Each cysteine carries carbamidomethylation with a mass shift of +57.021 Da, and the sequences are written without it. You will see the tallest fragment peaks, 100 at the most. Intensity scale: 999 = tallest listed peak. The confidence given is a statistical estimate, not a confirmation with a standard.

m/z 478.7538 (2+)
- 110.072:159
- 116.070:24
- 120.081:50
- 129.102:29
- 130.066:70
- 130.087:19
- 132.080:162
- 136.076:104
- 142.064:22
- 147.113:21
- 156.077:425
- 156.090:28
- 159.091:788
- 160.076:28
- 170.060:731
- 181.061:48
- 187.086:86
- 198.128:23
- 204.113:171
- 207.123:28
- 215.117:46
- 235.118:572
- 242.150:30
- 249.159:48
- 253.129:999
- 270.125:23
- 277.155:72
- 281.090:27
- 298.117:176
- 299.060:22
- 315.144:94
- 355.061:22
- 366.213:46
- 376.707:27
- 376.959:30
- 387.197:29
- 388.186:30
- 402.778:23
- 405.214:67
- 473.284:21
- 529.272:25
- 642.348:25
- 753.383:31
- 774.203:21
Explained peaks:
m/z 110.072: imm. H
m/z 136.076: imm. Y
m/z 156.077: y1+
m/z 159.091: imm. W
m/z 235.118: y2-H2O+
m/z 242.150: QL internal
m/z 249.159: LY-CO internal
m/z 253.129: y2+
m/z 277.155: LY internal
m/z 298.117: b2-NH3+
m/z 315.144: b2+
m/z 366.213: y3+
m/z 405.214: QLY internal
m/z 529.272: y4+
Potential peptides:
1. WQLYIPH, 0.98
Mods: none
Chemical formula: C48H65N11O10
Explained intensity: 65%
Bonds covered: 5 of 6
Precursor neutral mass: 955.493 Da
Termini: one end was not made by the enzyme
Residues whose order the peaks leave open: W1-Q2

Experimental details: The enzyme used for digestion was trypsin. Instrument used: Q Exactive. Fragmentation used: HCD.